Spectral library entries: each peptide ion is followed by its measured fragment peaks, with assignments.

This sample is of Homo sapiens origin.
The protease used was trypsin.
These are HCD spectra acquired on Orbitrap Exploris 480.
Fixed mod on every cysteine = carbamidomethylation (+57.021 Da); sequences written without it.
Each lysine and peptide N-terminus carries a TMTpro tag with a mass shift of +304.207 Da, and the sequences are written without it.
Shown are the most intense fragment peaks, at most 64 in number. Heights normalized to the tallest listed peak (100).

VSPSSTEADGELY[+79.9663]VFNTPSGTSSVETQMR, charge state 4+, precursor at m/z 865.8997
102.05; 17% = E immonium
120.08; 23% = F immonium
136.08; 7% = Y immonium
153.07; 11%
157.10; 9% = int(SP-CO)
171.08; 10%
175.12; 13% = y1
185.09; 8% = int(SP)
187.07; 8% = int(AD)
216.04; 13% = Y(ph) immonium
216.10; 12% = int(NT)
231.10; 7% = int(TE)
262.12; 9% = int(FN)
302.10; 13% = int(DGE)
306.16; 12% = y2
315.11; 8%
324.21; 10%
338.20; 10%
343.16; 7% = int(TPSG)
357.12; 15% = int(LY[+79.9663])
363.71; 9%
372.71; 11%
404.28; 25% = b1
405.23; 9%
414.23; 34%
423.24; 20%
456.19; 12% = int(LY[+79.9663]V)
473.30; 18% = b2-H2O
478.75; 11%
479.26; 12%
487.76; 15%
491.31; 66% = b2
535.27; 12% = y4
543.18; 9% = int(GELY[+79.9663])
618.31; 7%
631.30; 10% = y12-H2O²⁺
640.30; 14% = y12²⁺
664.31; 16% = y5
675.40; 29% = b4
690.83; 7% = y13²⁺
744.42; 18% = b5-H2O
762.43; 27% = b5
763.38; 13% = y6
822.41; 7%
845.47; 17% = b6-H2O
848.42; 14%
849.41; 14%
850.32; 8%
850.41; 24% = y7
851.88; 7%
863.48; 15% = b6
937.44; 27% = y8
992.52; 17% = b7
1038.49; 8% = y9
1063.56; 11% = b8
1095.51; 23% = y10
1178.58; 9% = b9
1182.54; 24% = y11
1261.59; 11% = y12-H2O
1279.59; 100% = y12
1364.65; 12% = b11
1380.64; 8% = y13
1494.68; 9% = y14
1641.75; 8% = y15
Estimated probability: 0.99